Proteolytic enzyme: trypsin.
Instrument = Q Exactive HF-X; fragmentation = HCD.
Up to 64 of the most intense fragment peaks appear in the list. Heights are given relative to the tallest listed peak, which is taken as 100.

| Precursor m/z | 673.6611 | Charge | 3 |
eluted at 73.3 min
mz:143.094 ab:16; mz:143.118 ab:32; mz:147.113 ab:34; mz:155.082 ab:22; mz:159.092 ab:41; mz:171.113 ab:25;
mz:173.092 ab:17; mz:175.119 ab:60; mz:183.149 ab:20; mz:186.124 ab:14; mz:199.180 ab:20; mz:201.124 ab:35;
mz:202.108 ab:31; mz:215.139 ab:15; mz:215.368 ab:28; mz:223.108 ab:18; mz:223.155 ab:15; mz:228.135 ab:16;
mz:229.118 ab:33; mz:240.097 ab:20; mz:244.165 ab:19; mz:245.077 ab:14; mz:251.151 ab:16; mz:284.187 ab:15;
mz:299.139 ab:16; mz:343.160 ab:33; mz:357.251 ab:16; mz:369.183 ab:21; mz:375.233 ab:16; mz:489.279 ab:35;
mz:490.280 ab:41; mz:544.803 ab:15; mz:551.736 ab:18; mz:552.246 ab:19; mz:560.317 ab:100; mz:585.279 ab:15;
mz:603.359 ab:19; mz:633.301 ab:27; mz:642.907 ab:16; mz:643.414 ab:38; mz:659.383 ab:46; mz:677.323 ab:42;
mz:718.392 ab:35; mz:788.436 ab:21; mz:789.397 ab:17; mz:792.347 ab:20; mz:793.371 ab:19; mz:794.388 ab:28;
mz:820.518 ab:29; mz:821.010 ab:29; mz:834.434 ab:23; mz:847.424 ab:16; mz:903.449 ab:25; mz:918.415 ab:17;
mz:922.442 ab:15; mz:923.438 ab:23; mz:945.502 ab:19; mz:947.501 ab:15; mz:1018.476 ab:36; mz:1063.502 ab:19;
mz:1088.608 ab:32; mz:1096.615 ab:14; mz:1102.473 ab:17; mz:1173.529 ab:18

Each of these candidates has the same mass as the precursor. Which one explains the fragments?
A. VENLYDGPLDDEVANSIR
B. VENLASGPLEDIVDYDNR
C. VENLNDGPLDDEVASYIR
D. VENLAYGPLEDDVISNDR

A, namely VENLYDGPLDDEVANSIR. Count the b and y ions that match: 10 for A, 3 for B, 3 for C and 3 for D.

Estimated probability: 99%
Marked peaks: y1 175.119, y3 375.233, y4 489.279, y5 560.317, y6 659.383, y7 788.436, y8 903.449, y9 1018.476, b2 229.118, b3 343.160, a2 201.124